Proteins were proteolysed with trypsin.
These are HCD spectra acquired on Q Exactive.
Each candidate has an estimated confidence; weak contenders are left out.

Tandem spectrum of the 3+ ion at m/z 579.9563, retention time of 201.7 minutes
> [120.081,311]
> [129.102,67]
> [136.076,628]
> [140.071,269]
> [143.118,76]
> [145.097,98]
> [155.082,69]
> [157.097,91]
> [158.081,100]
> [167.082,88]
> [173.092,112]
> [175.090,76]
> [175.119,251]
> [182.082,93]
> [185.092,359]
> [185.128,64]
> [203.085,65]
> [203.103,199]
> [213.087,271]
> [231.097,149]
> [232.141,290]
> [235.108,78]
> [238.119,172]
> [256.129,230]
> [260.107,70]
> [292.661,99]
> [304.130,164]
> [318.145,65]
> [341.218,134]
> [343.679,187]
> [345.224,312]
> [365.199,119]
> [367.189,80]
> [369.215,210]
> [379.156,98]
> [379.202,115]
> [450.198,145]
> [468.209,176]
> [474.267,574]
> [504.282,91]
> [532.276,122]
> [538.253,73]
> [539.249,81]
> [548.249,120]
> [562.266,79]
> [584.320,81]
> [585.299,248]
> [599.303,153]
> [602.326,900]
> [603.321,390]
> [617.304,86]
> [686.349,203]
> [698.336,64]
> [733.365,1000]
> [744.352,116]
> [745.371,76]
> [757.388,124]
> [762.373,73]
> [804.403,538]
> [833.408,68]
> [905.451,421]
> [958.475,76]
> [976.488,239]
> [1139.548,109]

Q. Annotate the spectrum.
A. y6 (733.365) | y5 (602.326) | imm. Y (136.076) | y4 (474.267) | y7 (804.403) | y8 (905.451) | internal-PS (185.092) | y3 (345.224) | y2 (232.141) | b2-H2O (213.087) | y1 (175.119) | y5-NH3 (585.299) | y9 (976.488) | internal-PSA (256.129) | internal-PSAL (369.215) | a2 (203.103) | b5-H2O (468.209) | internal-PSA-H2O (238.119) | internal-TAM (304.130) | b6 (599.303) | b2 (231.097) | internal-PSALY (532.276) | b7-H2O (744.352) | internal-AT (173.092) | y10 (1139.548) | y5-H2O^2 (292.661) | internal-AT-CO (145.097) | internal-PS-CO (157.097) | internal-PS-H2O (167.082) | y5-H2O (584.320) | y6^2 (367.189) | internal-YA (235.108) | internal-AM-CO (175.090) | y14-H2O^2 (745.371) | y9-H2O (958.475) | b7 (762.373) | internal-MQ (260.107) | internal-AT-H2O (155.082) | b8 (833.408) | internal-AM (203.085) | internal-AL (185.128)

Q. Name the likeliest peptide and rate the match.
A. {"ETPSALYATAMQELGR": "99%"}

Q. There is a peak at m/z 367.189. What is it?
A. The m/z 367.189 peak is y6^2, meaning the last 6 residues (MQELGR), charge 2+.